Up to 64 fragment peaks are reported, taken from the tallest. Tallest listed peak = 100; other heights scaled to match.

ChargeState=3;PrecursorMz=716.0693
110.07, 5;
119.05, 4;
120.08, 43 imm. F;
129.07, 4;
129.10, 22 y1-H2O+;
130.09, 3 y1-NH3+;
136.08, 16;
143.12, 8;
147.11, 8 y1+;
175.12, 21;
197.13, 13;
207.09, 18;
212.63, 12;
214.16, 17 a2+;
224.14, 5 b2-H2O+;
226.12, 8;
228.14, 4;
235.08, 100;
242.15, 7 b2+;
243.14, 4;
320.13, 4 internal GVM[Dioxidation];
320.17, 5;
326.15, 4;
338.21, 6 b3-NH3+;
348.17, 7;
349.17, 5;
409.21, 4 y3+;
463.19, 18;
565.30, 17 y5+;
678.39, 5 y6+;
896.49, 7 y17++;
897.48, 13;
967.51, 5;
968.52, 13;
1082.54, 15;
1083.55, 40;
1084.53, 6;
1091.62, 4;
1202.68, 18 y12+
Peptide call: QLLEAFNKPSGLAVLGVM[Dioxidation]VK
Probability correct: 0.40
Runners-up: none in contention
Measured neutral mass: 2145.186 Da

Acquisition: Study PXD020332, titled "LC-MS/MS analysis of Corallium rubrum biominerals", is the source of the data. The material is from Corallium rubrum. Recorded for this sample: material: axial skeleton; extract: insoluble organic matrix (acetic acid insoluble); setting: aquarium-cultured colonies, 18 °C seawater. Proteolytic enzyme: trypsin. Source instrument: Q Exactive HF.